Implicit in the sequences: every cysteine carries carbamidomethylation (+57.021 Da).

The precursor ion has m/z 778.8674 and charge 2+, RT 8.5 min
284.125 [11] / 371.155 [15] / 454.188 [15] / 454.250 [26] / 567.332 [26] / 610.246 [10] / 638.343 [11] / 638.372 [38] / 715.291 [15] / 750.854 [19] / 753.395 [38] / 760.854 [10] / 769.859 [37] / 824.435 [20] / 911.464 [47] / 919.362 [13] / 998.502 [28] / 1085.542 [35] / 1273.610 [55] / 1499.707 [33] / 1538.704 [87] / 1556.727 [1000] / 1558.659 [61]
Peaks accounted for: 454.250 y4 | 567.332 y5 | 638.372 y6 | 753.395 y7 | 824.435 y8 | 911.464 y9 | 998.502 y10 | 1085.542 y11 | 1273.610 y13 | 1499.707 y15 | 284.125 b3 | 371.155 b4 | 919.362 b10 | 454.188 b5-H2O | 715.291 b8-H2O | 769.859 precursor-H2O²⁺ | 1556.727 precursor
Best hit: GPESTSSSADALHAAR 99%
PTMs: none; Elemental formula: C62H101N21O26; Calculated mass: 1555.7227 Da; Explained intensity: 88%; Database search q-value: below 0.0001; Species: Akkermansia muciniphila; Order not shown by the fragments: P2-E3, H13-R16

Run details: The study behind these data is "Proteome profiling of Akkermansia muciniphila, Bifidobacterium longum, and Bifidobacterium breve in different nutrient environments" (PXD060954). The sample was obtained from Akkermansia muciniphila ATCC BAA-835. Sample details: strain: ATCC BAA-835; treatment: monoculture; medium: BHI base medium; material: cell pellet; time: 24 h. The digesting enzyme was trypsin. Instrument of acquisition: timsTOF Pro.